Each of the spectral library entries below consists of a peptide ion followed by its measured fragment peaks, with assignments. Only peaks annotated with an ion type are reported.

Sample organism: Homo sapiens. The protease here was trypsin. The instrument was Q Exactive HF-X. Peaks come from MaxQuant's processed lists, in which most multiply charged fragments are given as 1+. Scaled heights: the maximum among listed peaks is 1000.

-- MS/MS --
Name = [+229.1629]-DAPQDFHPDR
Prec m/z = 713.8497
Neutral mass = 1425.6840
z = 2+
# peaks
1426.6902;1000 precursor
756.3727;554 b5
175.1189;548 y1
671.3258;498 y5
345.1968;391 b1
1082.5011;274 y9
110.0712;247 H immonium
416.2340;243 b2
387.1983;220 y3
903.4409;207 b6
370.1720;192 y3-NH3
230.1701;178 whole tag
388.2390;163 a2
1040.4999;152 b7
1011.4636;121 y8
1252.5754;100 b9
1012.5024;99 a7
524.2573;68 y4
213.0869;57 int(PD)
641.3452;50 b4
625.2733;50 int(PQDFH)
341.1453;43 int(PQD)
285.1343;42 int(FH)
273.1194;41 y2-NH3
120.0807;36 F immonium
158.0923;35 y1-NH3
704.8420;34 precursor-H2O++
875.4482;32 a6
488.2148;32 int(PQDF)
112.0868;28 R-NH3 immonium
235.1189;25 int(HP)
786.3531;24 y6
613.3516;21 a4
1065.4745;21 y9-NH3
226.1185;21 int(PQ)
507.2305;20 y4-NH3
513.2869;19 b3
654.2978;15 y5-NH3
994.4374;14 y8-NH3
653.3164;13 y5-H2O
157.1083;13 y1-H2O
738.3611;12 b5-H2O
497.2140;12 int(DFHP)
769.3262;12 y6-NH3
1022.4801;11 b7-H2O
914.4110;11 y7
290.1458;11 y2
412.1825;11 int(APQD)
Reliability: secure

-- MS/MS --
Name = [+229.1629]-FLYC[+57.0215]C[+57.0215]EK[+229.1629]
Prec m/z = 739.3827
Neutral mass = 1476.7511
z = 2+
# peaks
230.1700;1000 whole tag
1477.7570;540 precursor
376.2753;483 y1
377.2382;304 b1
136.0756;286 Y immonium
490.3223;207 b2
505.3177;196 y2
988.4462;173 y5
349.2431;147 a1
653.3856;114 b3
665.3489;86 y3
1101.5270;78 y6
120.0807;72 F immonium
133.0429;62 C(cam) immonium
462.3275;59 a2
487.3076;49 y2-H2O
813.4176;45 b4
102.0548;42 E immonium
1102.4939;41 b6
785.4238;33 a4
Reliability: secure

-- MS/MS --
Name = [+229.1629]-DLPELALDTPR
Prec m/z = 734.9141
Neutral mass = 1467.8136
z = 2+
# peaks
1468.8210;1000 precursor
373.2191;681 y3
230.1700;505 whole tag
458.2809;386 b2
175.1189;345 y1
1011.5469;321 y9
255.1451;316 y2-NH3
684.3765;290 b4
797.4608;257 b5
430.2861;250 a2
1096.6088;238 b8
1124.6311;232 y10
272.1716;223 y2
868.4979;222 b6
785.4511;117 y7
340.1866;88 int(LPE)
158.0924;77 y1-NH3
112.0868;57 R-NH3 immonium
411.2230;53 int(PELA)
981.5817;51 b7
356.1926;50 y3-NH3
656.3820;49 a4
769.4659;46 a5
672.3660;43 y6
102.0548;42 E immonium
639.3338;40 int(PELALD)
488.2462;36 y4
355.2089;35 y3-H2O
555.3344;30 b3
1197.6534;28 b9
914.4948;28 y8
1106.6178;27 y10-H2O
Reliability: secure